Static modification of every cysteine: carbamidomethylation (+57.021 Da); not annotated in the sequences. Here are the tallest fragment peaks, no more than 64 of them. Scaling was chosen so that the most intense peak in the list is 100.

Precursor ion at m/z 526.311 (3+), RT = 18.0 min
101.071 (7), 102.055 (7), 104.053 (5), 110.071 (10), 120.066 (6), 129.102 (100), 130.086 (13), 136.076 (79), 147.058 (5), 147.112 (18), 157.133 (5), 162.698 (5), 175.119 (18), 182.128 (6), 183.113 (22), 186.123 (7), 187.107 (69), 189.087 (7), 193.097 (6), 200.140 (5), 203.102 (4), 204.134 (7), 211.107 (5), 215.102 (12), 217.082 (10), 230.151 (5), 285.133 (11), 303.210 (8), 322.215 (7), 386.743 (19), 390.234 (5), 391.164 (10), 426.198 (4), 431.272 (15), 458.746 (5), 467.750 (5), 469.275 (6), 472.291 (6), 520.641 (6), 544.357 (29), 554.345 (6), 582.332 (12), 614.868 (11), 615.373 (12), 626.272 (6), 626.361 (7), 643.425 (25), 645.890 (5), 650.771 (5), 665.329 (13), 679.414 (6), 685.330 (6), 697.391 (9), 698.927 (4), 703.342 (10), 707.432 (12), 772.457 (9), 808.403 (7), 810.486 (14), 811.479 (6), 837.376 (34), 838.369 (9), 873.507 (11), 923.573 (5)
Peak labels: 175.119 -> y1 +R, 303.210 -> y2 +K, 431.272 -> y3 +Q, 544.357 -> y4 +L, 643.425 -> y5 +V, 322.215 -> y5++, 772.457 -> y6 +E, 386.743 -> y6++, 873.507 -> y7 +T, 614.868 -> y10++ +KVQ, 707.432 -> y12++ +GK, 467.750 -> b8++, 698.927 -> y12-NH3++, 458.746 -> b8-H2O++, 193.097 -> a2, 520.641 -> p-NH3+++, 101.071 -> immonium Q, 102.055 -> immonium E, 136.076 -> immonium Y, 615.373 -> y10++ isotope
Proposed peptide: YGKKVQTEVLQKR
Confidence: confident, 99%
Alternatives: nothing close
Modifications: none; Chemical formula: C70H121N21O20; Matched intensity: 36%; Source protein: Probable rRNA-processing protein EBP2 (EBNA1BP2, Q99848); Residues whose order the peaks leave open: G2-K3, K4-Q6

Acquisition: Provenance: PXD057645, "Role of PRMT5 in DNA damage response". In terms of species, the sample is from Homo sapiens. For digestion, trypsin was used. MS2 spectra: HCD, acquired on Orbitrap Exploris 240.